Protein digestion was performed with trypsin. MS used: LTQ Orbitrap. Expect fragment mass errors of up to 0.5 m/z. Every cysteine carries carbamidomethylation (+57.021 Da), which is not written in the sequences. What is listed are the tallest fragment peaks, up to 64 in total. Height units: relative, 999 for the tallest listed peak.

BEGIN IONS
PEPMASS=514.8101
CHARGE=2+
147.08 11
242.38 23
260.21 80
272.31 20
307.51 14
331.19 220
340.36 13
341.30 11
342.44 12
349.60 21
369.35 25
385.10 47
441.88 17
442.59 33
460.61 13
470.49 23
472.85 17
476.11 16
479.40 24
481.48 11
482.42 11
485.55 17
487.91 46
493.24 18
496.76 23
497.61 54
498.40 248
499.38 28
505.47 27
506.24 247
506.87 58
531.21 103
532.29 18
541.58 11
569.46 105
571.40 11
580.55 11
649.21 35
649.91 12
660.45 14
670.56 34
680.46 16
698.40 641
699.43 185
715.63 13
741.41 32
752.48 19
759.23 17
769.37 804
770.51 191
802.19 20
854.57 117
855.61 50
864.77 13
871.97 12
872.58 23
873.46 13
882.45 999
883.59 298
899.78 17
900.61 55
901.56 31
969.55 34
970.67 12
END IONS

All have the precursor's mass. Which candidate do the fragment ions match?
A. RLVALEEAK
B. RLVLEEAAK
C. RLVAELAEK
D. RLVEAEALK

RLVEAEALK, choice D.

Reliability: confident, 99%
Ions assigned:
  260.21 y2
  331.19 y3
  369.35 b3
  498.40 b4
  499.38 b4 13C
  531.21 y5
  532.29 y5 13C
  569.46 b5
  698.40 b6
  699.43 b6 13C
  769.37 b7
  770.51 b7 13C
  854.57 y8-H2O or a8
  872.58 y8
  873.46 y8 13C
  882.45 b8
  883.59 b8 13C